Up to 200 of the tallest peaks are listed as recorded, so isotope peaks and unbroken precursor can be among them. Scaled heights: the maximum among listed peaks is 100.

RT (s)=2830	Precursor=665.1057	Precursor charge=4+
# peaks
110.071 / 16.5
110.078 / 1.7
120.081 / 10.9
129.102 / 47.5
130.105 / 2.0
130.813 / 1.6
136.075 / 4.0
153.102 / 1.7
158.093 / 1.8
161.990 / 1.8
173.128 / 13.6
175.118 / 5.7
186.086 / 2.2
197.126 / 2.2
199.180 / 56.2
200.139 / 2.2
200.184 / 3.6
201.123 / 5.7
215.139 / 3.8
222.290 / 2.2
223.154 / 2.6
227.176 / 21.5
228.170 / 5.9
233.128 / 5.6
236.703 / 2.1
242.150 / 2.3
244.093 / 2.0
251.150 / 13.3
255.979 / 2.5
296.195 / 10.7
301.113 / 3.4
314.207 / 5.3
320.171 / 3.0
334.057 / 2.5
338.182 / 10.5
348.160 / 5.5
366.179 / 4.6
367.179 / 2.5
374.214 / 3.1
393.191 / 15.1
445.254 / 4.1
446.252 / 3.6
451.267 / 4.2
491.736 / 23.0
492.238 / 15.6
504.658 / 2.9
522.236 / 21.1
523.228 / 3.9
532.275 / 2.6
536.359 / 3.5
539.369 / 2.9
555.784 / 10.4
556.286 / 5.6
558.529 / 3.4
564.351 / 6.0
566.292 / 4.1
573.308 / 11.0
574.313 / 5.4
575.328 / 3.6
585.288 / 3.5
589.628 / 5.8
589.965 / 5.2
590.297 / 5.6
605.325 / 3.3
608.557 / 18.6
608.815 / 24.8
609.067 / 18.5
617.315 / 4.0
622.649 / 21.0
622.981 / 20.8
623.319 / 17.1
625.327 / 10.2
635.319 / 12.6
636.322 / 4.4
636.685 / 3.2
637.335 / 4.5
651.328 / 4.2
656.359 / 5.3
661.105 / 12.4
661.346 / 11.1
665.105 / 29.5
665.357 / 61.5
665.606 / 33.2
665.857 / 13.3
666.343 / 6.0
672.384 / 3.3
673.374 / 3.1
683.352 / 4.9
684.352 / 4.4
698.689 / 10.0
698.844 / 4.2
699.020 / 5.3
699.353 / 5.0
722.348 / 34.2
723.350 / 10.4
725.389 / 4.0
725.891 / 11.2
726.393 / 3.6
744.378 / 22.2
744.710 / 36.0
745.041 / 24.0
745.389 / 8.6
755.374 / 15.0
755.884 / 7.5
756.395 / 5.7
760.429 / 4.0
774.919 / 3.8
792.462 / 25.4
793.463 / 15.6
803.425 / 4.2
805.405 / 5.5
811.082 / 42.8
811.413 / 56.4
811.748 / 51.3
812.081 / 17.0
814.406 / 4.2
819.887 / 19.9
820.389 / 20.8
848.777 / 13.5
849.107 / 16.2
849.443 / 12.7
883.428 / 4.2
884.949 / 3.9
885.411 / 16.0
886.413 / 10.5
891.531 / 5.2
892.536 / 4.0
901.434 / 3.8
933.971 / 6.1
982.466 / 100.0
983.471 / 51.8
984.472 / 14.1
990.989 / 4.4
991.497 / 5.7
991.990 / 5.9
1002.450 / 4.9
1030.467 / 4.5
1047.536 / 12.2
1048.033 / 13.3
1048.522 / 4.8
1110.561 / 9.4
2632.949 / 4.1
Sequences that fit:
  LLSLHLDVKENGEVKPYSIEMSR (0.99)
Mods: none
Molecular formula: C117H193N31O37S
Bond coverage: 19 of 22
Fragment annotation:
175.118	y1
393.191	y3
522.236	y4
635.319	y5
722.348	y6
885.411	y7
982.466	y8
491.736	y8(2+)
1110.561	y9
555.784	y9(2+)
605.325	y10(2+)
755.374	y13(2+)
819.887	y14(2+)
589.628	y15(3+)
622.649	y16(3+)
990.989	y17(2+)
1047.536	y18(2+)
698.689	y18(3+)
744.378	y19(3+)
811.082	y21(3+)
848.777	y22(3+)
227.176	b2
314.207	b3
564.351	b5
792.462	b7
891.531	b8
158.093	y1-NH3
617.315	y5-H2O
296.195	b3-H2O
199.180	a2
536.359	a5
665.105	precursor(4+)
173.128	int. LS-CO
201.123	int. LS
223.154	int. LH-CO
228.170	int. VK
244.093	int. EN
251.150	int. LH
301.113	int. ENG
320.171	int. SLH-H2O
338.182	int. SLH
366.179	int. HLD
451.267	int. LSLH
110.071	immonium H
136.075	immonium Y
200.184	a2 M+1
367.179	int. HLD M+1
492.238	y8(2+) M+1
556.286	y9(2+) M+1
589.965	y15(3+) M+1
590.297	y15(3+) M+2
622.981	y16(3+) M+1
623.319	y16(3+) M+2
636.322	y5 M+1
665.357	precursor(4+) M+1
665.606	precursor(4+) M+2
665.857	precursor(4+) M+3
699.020	y18(3+) M+1
699.353	y18(3+) M+2
723.350	y6 M+1
744.710	y19(3+) M+1
745.041	y19(3+) M+2
793.463	b7 M+1
811.413	y21(3+) M+1
811.748	y21(3+) M+2
812.081	y21(3+) M+3
820.389	y14(2+) M+1
849.107	y22(3+) M+1
849.443	y22(3+) M+2
886.413	y7 M+1
892.536	b8 M+1
983.471	y8 M+1
984.472	y8 M+2
991.497	y17(2+) M+1
991.990	y17(2+) M+2
1048.033	y18(2+) M+1

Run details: The sample was prepared from Homo sapiens. Fragmentation = HCD.